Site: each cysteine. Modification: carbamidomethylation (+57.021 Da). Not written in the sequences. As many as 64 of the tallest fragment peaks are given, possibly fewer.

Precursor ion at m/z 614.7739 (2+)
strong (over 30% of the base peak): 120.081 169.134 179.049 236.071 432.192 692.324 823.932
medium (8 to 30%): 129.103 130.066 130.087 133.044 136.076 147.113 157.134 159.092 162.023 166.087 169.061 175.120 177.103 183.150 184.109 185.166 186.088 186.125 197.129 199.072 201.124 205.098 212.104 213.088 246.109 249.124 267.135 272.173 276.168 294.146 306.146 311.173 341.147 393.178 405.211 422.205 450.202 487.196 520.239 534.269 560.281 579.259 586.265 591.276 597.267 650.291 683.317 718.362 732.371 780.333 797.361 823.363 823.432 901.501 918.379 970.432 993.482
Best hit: NPVSDHFPVGC 99%
Modified residues: only the fixed ones
Molecular formula: C53H77N15O17S
Error: -0.8 ppm
Matched intensity: 38%
Bond coverage: 6 of 10
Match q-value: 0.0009
Protein match: Ribosomal RNA small subunit methyltransferase NEP1 (EMG1, Q92979)
Residues: 161-171
Taxon: Homo sapiens
Measured neutral mass: 1227.533 Da
Residues the ladder does not order: N1-P2, S4-H6, P8-V9
Fragment assignments:
120.08	immonium F
133.04	immonium C(cam)
179.05	y1
184.11	a2
212.10	b2
236.07	y2
294.15	b3-NH3
311.17	b3
432.19	y4
487.20	SDHF internal
579.26	y5
650.29	b6
683.32	PVSDHF internal
780.33	b7-NH3
797.36	b7
918.38	y8
993.48	b9

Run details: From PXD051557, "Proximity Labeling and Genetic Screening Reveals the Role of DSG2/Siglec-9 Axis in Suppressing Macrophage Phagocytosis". The sample was taken from Homo sapiens. Recorded for this sample: strain: A375 melanoma cell line; material: cells; extract: streptavidin enrichment of biotinylated proteins. Digested with trypsin. Which instrument and fragmentation? Q Exactive and HCD.